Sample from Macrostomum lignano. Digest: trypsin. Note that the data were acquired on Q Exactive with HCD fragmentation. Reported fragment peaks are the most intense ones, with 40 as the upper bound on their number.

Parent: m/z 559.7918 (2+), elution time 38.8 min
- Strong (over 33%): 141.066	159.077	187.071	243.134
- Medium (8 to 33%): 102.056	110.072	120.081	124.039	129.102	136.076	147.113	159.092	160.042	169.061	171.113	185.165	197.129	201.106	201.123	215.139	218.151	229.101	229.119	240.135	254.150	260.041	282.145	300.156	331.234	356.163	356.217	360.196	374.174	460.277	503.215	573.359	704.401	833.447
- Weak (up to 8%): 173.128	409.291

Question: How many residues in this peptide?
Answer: The peptide is 10 residues long.

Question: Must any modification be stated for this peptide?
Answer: No, none to report.

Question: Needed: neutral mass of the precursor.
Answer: That works out to 1117.569 Da: (m/z − 1.00728) × 2.

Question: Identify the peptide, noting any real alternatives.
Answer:
#1 GEVEMLELAK: confident, 99%

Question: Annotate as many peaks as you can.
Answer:
187.07 b2
159.08 a2
102.06 imm(E)
201.12 y2-NH3
129.10 y1-H2O
331.23 y3
218.15 y2
704.40 y6
833.45 y7
147.11 y1
374.17 EML internal
460.28 y4
356.16 EML-H2O internal
573.36 y5
356.22 LEL internal
169.06 b2-H2O
503.22 EMLE internal

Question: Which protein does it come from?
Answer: ATP synthase F(0) complex subunit e, mitochondrial (BOX15_Mlig030367g1, A0A267ED44), residues 89 to 98.

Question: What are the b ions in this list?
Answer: b2.

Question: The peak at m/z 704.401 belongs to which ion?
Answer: For m/z 704.401, the assignment is y6: the last 6 residues (MLELAK), charge 1+.